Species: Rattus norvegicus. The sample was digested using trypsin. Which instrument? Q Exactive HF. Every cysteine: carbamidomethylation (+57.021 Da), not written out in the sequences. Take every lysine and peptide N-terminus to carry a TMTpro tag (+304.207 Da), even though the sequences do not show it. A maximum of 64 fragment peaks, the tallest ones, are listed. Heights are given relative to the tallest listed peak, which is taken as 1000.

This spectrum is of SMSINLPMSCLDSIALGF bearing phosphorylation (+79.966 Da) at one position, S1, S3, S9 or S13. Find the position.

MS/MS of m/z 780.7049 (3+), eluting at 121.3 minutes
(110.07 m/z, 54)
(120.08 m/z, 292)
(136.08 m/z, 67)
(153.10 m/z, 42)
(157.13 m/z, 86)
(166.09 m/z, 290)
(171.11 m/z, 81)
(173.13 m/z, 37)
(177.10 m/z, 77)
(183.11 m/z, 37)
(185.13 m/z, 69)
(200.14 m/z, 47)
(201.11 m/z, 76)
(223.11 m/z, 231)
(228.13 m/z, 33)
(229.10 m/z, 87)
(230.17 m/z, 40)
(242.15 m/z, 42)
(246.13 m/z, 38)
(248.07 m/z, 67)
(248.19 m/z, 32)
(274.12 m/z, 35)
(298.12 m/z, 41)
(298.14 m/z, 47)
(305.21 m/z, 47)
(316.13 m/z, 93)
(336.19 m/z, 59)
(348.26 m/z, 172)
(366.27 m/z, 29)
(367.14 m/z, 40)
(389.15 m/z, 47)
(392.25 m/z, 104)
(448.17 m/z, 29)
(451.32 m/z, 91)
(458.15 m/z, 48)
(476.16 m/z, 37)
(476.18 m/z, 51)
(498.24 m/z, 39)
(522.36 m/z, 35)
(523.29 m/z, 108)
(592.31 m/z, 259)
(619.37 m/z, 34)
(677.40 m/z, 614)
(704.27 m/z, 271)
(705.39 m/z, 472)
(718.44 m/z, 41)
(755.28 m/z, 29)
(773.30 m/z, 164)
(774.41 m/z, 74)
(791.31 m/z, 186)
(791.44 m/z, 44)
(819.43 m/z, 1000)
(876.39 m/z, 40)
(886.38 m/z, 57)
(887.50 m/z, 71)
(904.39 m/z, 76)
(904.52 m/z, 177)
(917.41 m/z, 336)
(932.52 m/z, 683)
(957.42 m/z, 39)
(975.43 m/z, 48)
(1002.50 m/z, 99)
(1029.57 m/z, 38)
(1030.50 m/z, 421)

The observation of b1 at 392.25 and b2 at 523.29 is consistent with S3 and inconsistent with S1. Modification at S3 explains b5 at 917.41 and b6 at 1030.50; modification at S9 does not. The ion evidence from b5 at 917.41 and b6 at 1030.50 matches a modified S3 and not a modification on S13. So it is S3: SMS(+79.97)INLPMSCLDSIALGF.

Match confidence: high, 99%
What each peak is: [(120.08, "F immonium"), (157.13, "IA-CO internal"), (166.09, "y1"), (171.11, "LG internal"), (185.13, "IA internal"), (200.14, "IN-CO internal"), (201.11, "PM-CO internal"), (223.11, "y2"), (228.13, "IN internal"), (229.10, "PM internal"), (242.15, "ALG internal"), (246.13, "CL-CO internal"), (248.07, "SC internal"), (274.12, "CL internal"), (298.12, "PMS-H2O internal"), (305.21, "tag ion"), (316.13, "PMS internal"), (336.19, "y3"), (389.15, "CLD internal"), (392.25, "b1"), (476.16, "PMSC internal"), (476.18, "SCLD internal"), (523.29, "b2"), (592.31, "b3-H3PO4"), (704.27, "PMSCLD internal"), (705.39, "b4-H3PO4"), (819.43, "b5-H3PO4"), (917.41, "b5"), (932.52, "b6-H3PO4"), (1002.50, "a6"), (1029.57, "b7-H3PO4"), (1030.50, "b6")]